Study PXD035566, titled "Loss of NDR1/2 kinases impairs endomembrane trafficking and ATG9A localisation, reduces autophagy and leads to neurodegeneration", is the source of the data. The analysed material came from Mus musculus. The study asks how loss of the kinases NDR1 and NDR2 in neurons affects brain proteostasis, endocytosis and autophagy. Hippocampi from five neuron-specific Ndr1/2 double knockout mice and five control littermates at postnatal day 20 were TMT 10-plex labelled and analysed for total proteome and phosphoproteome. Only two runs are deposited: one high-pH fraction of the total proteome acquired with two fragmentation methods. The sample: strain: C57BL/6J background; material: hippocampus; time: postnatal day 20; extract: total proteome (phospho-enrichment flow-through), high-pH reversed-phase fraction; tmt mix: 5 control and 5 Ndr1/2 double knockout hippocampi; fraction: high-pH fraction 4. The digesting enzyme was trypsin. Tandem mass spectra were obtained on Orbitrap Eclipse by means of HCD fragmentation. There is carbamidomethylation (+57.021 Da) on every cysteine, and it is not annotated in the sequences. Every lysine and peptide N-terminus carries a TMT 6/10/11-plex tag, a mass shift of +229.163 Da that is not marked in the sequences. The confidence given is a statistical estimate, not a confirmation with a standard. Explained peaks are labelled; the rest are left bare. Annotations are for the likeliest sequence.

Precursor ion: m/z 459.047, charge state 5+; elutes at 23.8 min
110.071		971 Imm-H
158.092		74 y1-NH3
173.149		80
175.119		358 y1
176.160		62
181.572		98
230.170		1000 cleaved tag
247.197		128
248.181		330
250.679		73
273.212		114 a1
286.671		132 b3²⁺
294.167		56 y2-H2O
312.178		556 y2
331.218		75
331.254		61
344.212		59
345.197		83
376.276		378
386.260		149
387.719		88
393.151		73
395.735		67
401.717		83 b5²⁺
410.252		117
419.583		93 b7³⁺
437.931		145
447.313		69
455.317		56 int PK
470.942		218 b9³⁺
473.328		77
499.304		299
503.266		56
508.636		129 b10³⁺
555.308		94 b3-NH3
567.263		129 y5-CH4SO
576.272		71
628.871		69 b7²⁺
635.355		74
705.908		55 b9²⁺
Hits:
  ARDTEPKPGLHGM(ox)DHR (confidence 0.90)
Elemental formula: C91[13C]8H161N29[15N]2O29S
Calculated mass: 2290.2006 Da
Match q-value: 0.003
Taxon: Mus musculus
Observed mass: 2290.199 Da